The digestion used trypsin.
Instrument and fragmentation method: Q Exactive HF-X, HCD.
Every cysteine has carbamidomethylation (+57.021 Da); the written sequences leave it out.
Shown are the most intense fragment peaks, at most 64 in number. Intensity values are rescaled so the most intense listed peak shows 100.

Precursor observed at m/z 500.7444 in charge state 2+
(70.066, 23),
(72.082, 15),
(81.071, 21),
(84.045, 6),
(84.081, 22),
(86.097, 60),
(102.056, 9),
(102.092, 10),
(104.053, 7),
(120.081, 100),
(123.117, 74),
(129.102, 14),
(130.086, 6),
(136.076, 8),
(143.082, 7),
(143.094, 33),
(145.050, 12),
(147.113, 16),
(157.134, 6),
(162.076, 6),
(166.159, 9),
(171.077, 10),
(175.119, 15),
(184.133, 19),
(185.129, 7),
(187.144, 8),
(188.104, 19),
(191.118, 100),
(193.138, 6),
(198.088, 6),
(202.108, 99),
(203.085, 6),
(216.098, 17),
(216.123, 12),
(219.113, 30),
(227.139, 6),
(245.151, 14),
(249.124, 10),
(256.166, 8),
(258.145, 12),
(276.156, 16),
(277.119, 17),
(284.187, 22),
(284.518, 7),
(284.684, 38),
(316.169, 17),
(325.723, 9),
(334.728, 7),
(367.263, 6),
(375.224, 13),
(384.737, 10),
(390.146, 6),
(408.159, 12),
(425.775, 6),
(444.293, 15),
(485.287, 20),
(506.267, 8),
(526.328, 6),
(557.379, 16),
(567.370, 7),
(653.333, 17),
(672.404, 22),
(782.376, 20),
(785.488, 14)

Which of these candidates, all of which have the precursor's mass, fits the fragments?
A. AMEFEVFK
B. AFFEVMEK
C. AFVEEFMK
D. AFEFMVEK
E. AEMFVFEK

Answer: D, AFEFMVEK.

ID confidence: 99%
Marked peaks:
147.113: y1
276.156: y2
375.224: y3
506.267: y4
653.333: y5
782.376: y6
219.113: b2
129.102: y1-H2O
130.086: y1-NH3
258.145: y2-H2O
191.118: a2
390.146: internal EFM-H2O
408.159: internal EFM
72.082: immonium V
84.045: immonium E-H2O
84.081: immonium K-NH3
102.056: immonium E
104.053: immonium M
120.081: immonium F
Probable co-eluting peptide: NTLDIGVLR/2 at m/z 500.79, with y1 175.119, b2 216.098, y4 444.293, y5 557.379, y6 672.404, y7 785.488